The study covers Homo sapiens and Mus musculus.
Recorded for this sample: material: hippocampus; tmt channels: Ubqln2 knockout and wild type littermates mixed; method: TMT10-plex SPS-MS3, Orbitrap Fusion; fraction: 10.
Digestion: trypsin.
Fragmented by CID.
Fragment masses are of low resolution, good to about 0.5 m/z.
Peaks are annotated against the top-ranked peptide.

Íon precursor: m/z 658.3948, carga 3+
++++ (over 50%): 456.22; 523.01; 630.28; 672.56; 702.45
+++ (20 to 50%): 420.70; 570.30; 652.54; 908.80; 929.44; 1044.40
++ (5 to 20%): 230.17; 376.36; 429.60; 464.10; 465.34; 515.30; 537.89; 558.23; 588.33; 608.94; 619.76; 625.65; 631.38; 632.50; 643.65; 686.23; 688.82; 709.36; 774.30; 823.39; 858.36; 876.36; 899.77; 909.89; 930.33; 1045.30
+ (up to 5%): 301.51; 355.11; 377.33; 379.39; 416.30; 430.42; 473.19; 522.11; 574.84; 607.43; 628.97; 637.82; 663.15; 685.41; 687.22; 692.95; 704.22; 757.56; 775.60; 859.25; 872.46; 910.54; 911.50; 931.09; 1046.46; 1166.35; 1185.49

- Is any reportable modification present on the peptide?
  Yes. Mods: a TMT 6/10/11-plex tag on the N-terminus, a TMT 6/10/11-plex tag on K9 and a TMT 6/10/11-plex tag on K12.

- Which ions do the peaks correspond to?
  376.36: y_1
377.33: y_1 iso1
456.22: y_2-NH3
473.19: y_2
515.30: b_3
570.30: y_3
588.33: y_6²⁺
630.28: b_4
631.38: b_4 iso1
652.54: precursor-H2O³⁺
672.56: y_8²⁺
702.45: b_9²⁺
709.36: b_5-H2O
910.54: y_4-NH3

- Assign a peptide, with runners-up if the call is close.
  * [TMT6plex]-VGEDPATFK[TMT6plex]PPK[TMT6plex] | 99%

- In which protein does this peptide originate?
  Putative monooxygenase p33MONOX (P33monox, Q9DBN4, Mus musculus), residues 261 to 272 (other genes whose proteins hold it: 1).

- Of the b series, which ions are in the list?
  b3, b4 and b9.

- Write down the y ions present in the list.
  y1, y2, y3, y6 and y8.

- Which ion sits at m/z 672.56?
  At m/z 672.56 the ion is y_8²⁺, which denotes the last 8 residues (PATFKPPK), charge 2+.